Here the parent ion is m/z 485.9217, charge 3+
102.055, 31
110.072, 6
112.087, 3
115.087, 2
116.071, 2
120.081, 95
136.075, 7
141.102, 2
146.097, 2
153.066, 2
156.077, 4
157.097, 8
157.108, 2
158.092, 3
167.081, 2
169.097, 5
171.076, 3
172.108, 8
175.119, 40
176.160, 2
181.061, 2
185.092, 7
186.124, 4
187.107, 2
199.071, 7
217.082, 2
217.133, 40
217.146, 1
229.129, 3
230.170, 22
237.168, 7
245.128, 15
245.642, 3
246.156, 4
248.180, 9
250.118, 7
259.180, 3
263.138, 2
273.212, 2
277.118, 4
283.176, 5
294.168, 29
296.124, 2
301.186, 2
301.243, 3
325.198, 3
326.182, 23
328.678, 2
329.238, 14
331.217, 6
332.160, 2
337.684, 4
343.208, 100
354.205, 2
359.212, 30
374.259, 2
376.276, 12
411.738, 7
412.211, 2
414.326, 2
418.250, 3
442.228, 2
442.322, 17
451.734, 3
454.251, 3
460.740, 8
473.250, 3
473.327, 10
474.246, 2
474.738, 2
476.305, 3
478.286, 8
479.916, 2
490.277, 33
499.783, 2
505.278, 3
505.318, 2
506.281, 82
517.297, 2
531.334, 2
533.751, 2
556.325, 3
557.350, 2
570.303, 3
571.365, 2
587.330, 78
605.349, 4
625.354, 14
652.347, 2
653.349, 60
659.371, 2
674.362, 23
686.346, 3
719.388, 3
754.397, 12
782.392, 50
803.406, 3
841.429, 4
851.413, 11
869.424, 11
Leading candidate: [TMT6plex]-EFFESPFPAR, probability 0.99
Mods: a TMT 6/10/11-plex tag on the N-terminus | Molecular formula: C67[13C]4H99N14[15N]O18 | Monoisotopic mass: 1454.7397 Da | Mass error: +2.4 ppm | Bond coverage: 9 of 9 | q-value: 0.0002
Identified fragments: {"imm E": 102.055, "imm R-NH3": 112.087, "imm F": 120.081, "internal PA-CO": 141.102, "internal SP-CO": 157.097, "y1-H2O": 157.108, "y1-NH3": 158.092, "internal SP-H2O": 167.081, "internal PA": 169.097, "y3 2+": 172.108, "y1": 175.119, "internal SP": 185.092, "internal ES-H2O": 199.071, "internal ES": 217.082, "internal PF-CO": 217.133, "y2-NH3": 229.129, "tag ion": 230.170, "internal PF": 245.128, "y4 2+": 245.642, "y2": 246.156, "internal FE": 277.118, "y5 2+": 294.168, "y3-H2O": 325.198, "y3-NH3": 326.182, "y6-H2O 2+": 328.678, "a1": 331.217, "internal SPF": 332.160, "y6 2+": 337.684, "y3": 343.208, "b1": 359.212, "y4-NH3": 473.250, "a2": 478.286, "p-H2O 3+": 479.916, "y4": 490.277, "b2": 506.281, "y5-NH3": 570.303, "y5": 587.330, "a3": 625.354, "b3": 653.349, "y6": 674.362, "a4": 754.397, "b4": 782.392, "y7": 803.406, "a5": 841.429, "b5-H2O": 851.413, "b5": 869.424}

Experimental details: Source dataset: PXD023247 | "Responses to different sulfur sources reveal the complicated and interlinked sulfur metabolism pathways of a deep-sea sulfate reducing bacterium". The sample derives from Oceanidesulfovibrio marinus. The enzyme used for digestion was trypsin. Acquisition details: instrument Q Exactive Plus, fragmentation HCD.